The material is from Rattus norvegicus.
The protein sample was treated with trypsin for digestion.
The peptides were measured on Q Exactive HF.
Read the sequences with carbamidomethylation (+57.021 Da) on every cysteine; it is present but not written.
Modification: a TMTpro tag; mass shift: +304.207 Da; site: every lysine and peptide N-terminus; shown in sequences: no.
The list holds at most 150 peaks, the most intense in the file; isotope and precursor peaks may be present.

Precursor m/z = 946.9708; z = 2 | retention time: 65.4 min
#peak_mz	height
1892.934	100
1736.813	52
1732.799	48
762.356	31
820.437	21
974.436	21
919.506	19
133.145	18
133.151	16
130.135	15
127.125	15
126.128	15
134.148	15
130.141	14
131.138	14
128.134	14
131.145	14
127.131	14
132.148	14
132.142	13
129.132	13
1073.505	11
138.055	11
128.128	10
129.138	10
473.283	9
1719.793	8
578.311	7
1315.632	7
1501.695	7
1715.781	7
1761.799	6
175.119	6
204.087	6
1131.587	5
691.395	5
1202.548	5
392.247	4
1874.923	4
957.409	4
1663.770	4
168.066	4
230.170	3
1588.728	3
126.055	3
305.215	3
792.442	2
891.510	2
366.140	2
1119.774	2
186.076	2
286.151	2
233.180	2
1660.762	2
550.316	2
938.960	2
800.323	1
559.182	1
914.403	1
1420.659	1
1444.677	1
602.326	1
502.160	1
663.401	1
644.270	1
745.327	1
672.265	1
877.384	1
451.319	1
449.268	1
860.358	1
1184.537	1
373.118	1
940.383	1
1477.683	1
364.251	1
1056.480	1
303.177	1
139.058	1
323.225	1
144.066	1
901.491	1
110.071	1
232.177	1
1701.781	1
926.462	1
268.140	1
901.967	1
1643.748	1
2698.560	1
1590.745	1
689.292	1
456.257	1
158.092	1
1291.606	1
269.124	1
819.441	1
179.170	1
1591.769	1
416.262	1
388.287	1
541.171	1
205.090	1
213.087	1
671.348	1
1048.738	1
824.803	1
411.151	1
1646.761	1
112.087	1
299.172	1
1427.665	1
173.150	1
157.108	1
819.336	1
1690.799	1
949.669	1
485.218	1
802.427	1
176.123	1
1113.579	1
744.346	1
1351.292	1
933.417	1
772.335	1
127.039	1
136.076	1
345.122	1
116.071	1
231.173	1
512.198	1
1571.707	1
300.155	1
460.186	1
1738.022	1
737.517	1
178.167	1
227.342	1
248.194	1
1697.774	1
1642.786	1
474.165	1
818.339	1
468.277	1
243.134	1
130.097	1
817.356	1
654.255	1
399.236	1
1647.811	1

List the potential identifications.
1. SGELEVPDCEGLQR (confidence 0.99)

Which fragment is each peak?
112.087 imm(R-17)
126.128 reporter
127.125 reporter
127.131 reporter
128.128 reporter
128.134 reporter
129.132 reporter
129.138 reporter
130.135 reporter
130.141 reporter
131.138 reporter
131.145 reporter
132.142 reporter
132.148 reporter
133.145 reporter
133.151 reporter
134.148 reporter
157.108 y1-18
158.092 y1-17
175.119 y1
176.123 y1 isotope
286.151 y2-17
299.172 GLQ internal
300.155 GEL internal
303.177 y2
305.215 tag ion
364.251 a1
373.118 PDC internal
392.247 b1
399.236 y3-17
416.262 y3
449.268 b2
456.257 y4-17
460.186 CEGL internal
473.283 y4
502.160 PDCE internal
550.316 a3
559.182 PDCEG internal
578.311 b3
602.326 y5
663.401 a4
672.265 PDCEGL internal
691.395 b4
744.346 y6-18
745.327 y6-17
762.356 y6
792.442 a5
802.427 b5-18
820.437 b5
860.358 y7-17
877.384 y7
891.510 a6
901.491 b6-18
919.506 b6
957.409 y8-17
974.436 y8
1056.480 y9-17
1073.505 y9
1113.579 b8-18
1131.587 b8
1184.537 y10-18
1202.548 y10
1291.606 b9
1315.632 y11
1420.659 b10
1444.677 y12
1477.683 b11
1501.695 y13
1892.934 p

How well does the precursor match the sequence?
Theoretical m/z = 946.9708, thus error = 0.0 ppm.

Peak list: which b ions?
b1, b2, b3, b4, b5, b6, b8, b9, b10 and b11.

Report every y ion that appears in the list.
y1, y2, y3, y4, y5, y6, y7, y8, y9, y10, y11, y12 and y13.